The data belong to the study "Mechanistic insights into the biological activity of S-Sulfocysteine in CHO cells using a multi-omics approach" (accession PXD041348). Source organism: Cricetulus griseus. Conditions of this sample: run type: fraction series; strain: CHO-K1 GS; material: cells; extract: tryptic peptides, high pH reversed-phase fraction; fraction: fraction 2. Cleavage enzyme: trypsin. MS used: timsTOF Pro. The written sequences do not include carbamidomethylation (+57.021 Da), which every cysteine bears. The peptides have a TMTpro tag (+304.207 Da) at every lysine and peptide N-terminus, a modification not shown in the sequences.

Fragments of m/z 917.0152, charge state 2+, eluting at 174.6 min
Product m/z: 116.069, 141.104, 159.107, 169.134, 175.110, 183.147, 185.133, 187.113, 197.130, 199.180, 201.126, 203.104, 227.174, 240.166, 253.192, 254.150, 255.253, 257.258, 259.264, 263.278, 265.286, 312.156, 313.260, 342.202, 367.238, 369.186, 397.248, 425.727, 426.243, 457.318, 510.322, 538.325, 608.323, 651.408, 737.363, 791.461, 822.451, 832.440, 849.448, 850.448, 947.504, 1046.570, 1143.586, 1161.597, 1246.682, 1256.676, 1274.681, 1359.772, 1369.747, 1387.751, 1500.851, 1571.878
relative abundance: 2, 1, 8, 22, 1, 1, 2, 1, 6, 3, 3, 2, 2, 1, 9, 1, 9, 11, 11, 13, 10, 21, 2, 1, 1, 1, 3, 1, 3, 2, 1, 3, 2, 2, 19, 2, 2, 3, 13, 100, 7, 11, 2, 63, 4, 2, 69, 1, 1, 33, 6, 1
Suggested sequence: SSEELPVDIILASVG - 0.99
Modifications: only the fixed ones
Formula: C75[13C]7H138N16[15N]2O28
Backbone bonds with an ion: 11 of 14
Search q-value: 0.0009
From protein: Coatomer subunit gamma (Copg1, G3HID3)
Protein positions: 860-874
Organism: Cricetulus griseus
Neutral mass: 1832.016 Da
Interpreted peaks:
* 169.13 = PV-CO internal
* 175.11 = y2
* 197.13 = PV internal
* 199.18 = II-CO internal
* 227.17 = II internal
* 312.16 = PVD internal
* 342.20 = DII internal
* 538.33 = PVDII internal
* 608.32 = b3
* 651.41 = PVDIIL internal
* 737.36 = b4
* 822.45 = a5
* 832.44 = b5-H2O
* 850.45 = b5
* 947.50 = b6
* 1046.57 = b7
* 1143.59 = b8-H2O
* 1161.60 = b8
* 1246.68 = a9
* 1256.68 = b9-H2O
* 1274.68 = b9
* 1359.77 = a10
* 1369.75 = b10-H2O
* 1387.75 = b10
* 1500.85 = b11
* 1571.88 = b12